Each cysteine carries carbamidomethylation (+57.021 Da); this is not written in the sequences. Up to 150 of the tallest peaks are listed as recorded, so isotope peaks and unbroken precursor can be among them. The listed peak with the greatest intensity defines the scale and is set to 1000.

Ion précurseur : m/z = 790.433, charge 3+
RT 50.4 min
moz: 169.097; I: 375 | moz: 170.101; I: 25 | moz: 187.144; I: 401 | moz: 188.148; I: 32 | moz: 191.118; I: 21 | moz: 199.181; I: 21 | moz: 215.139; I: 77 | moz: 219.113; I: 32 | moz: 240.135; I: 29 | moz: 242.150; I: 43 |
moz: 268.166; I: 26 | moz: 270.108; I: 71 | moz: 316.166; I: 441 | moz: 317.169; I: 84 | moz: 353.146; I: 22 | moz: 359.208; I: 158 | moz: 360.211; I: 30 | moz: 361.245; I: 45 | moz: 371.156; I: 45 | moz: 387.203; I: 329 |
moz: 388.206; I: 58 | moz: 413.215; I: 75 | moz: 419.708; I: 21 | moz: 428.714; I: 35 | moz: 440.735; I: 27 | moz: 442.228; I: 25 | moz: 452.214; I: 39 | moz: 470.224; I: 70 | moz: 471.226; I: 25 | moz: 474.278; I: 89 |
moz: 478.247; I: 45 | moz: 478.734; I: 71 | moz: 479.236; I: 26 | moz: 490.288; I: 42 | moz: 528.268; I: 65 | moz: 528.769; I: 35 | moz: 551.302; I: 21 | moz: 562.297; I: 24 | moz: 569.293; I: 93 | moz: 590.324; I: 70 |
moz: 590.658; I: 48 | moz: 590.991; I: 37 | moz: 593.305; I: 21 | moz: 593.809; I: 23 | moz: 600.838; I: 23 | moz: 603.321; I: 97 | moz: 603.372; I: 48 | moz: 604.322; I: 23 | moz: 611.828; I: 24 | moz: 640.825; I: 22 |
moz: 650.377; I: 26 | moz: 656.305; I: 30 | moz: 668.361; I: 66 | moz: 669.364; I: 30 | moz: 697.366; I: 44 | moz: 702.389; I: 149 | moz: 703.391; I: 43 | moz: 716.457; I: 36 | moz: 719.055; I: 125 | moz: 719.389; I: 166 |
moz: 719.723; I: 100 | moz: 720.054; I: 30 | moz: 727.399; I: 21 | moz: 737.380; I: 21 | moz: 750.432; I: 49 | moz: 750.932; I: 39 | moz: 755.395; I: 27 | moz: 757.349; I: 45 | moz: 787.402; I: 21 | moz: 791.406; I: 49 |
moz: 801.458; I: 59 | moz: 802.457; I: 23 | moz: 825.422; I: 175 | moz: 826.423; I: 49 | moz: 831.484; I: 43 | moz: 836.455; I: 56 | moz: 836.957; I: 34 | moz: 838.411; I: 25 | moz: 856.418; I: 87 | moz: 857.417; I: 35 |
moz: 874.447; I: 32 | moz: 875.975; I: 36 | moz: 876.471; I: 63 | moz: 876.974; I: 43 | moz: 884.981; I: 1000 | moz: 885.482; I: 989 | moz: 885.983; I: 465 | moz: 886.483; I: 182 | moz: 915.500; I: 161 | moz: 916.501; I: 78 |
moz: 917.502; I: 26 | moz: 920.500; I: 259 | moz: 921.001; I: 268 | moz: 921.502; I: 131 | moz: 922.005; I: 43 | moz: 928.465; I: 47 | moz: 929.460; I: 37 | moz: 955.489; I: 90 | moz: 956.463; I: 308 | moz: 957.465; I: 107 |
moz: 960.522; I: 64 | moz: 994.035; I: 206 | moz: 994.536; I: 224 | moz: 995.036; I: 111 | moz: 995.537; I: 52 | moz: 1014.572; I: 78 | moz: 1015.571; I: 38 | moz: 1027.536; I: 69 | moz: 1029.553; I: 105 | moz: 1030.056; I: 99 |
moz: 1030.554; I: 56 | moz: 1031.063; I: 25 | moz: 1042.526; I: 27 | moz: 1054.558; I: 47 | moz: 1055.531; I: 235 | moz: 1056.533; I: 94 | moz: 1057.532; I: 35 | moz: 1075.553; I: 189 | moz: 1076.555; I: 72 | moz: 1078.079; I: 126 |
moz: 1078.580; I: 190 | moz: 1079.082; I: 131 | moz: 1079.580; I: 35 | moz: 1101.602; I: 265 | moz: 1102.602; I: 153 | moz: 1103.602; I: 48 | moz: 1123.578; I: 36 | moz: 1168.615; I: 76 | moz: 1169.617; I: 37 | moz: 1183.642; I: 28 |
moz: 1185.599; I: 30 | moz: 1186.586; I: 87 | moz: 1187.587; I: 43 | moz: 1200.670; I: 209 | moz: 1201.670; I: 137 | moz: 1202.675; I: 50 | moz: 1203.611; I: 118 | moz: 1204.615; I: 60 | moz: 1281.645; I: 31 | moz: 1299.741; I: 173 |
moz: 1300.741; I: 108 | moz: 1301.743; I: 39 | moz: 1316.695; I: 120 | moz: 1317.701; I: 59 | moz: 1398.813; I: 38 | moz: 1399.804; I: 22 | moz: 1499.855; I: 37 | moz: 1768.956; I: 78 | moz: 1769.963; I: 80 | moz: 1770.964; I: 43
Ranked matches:
1. TIPAFAPGDTVVVSVNVVEGNRK (99%)
Mods: none | Matched intensity: 71% | Bonds covered: 17 of 22 | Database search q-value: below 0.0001 | Protein match: Large ribosomal subunit protein bL19 (rplS, Q0KD78) | Protein's organism: Cupriavidus necator | Stretches of unproven order: T1-I2, G8-D9, G20-K23
Fragment matches: 474.278 = y4; 603.321 = y5; 702.389 = y6; 801.458 = y7; 915.500 = y8; 1014.572 = y9; 1101.602 = y10; 551.302 = y10^2+; 1200.670 = y11; 600.838 = y11^2+; 1299.741 = y12; 650.377 = y12^2+; 1398.813 = y13; 1499.855 = y14; 750.432 = y14^2+; 836.455 = y16^2+; 1768.956 = y17; 884.981 = y17^2+; 920.500 = y18^2+; 994.035 = y19^2+; 1029.553 = y20^2+; 1078.079 = y21^2+; 719.055 = y21^3+; 215.139 = b2; 1183.642 = y11-17; 875.975 = y17-18^2+; 876.471 = y17-17^2+; 187.144 = a2; 169.097 = int. PA; 191.118 = int. AF-28; 219.113 = int. AF; 270.108 = int. PGD; 316.166 = int. PAF; 371.156 = int. PGDT; 387.203 = int. PAFA; 442.228 = int. NVVE; 470.224 = int. PGDTV; 569.293 = int. PGDTVV; 170.101 = int. PA 13C; 188.148 = a2 13C; 317.169 = int. PAF 13C; 388.206 = int. PAFA 13C; 471.226 = int. PGDTV 13C; 604.322 = y5 13C; 703.391 = y6 13C; 719.389 = y21^3+ 13C; 719.723 = y21^3+ 13C2; 720.054 = y21^3+ 13C3; 750.932 = y14^2+ 13C; 802.457 = y7 13C; 836.957 = y16^2+ 13C; 876.974 = y17-17^2+ 13C; 885.482 = y17^2+ 13C; 885.983 = y17^2+ 13C2; 886.483 = y17^2+ 13C3; 916.501 = y8 13C; 917.502 = y8 13C2; 921.001 = y18^2+ 13C; 921.502 = y18^2+ 13C2; 922.005 = y18^2+ 13C3; 994.536 = y19^2+ 13C; 995.036 = y19^2+ 13C2; 995.537 = y19^2+ 13C3; 1015.571 = y9 13C; 1030.056 = y20^2+ 13C; 1030.554 = y20^2+ 13C2; 1031.063 = y20^2+ 13C3; 1078.580 = y21^2+ 13C; 1079.082 = y21^2+ 13C2; 1079.580 = y21^2+ 13C3; 1102.602 = y10 13C; 1103.602 = y10 13C2; 1201.670 = y11 13C; 1202.675 = y11 13C2; 1300.741 = y12 13C; 1301.743 = y12 13C2; 1769.963 = y17 13C; 1770.964 = y17 13C2
Probably co-isolated: LGRPSGEGAMVLQDEDILETIK [z=3] - 361.245 = y3; 490.288 = y4; 603.372 = y5; 697.366 = b7; 716.457 = y6; 825.422 = b9; 831.484 = y7; 956.463 = b10; 960.522 = y8; 1055.531 = b11; 1075.553 = y9; 1168.615 = b12; 1203.611 = y10; 1316.695 = y11

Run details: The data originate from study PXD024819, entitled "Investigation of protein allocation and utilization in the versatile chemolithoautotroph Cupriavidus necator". The sample analysed here came from Cupriavidus necator H16. The sample: strain: H16 (DSM 428); genome: GCA_000009285.2; material: whole cells; setting: chemostat steady state; medium: minimal medium, ammonium limitation (fructose carbon source); dilution rate: 0.25 per hour. The digestion used trypsin. The spectra come from Q Exactive HF, and fragmentation was by HCD.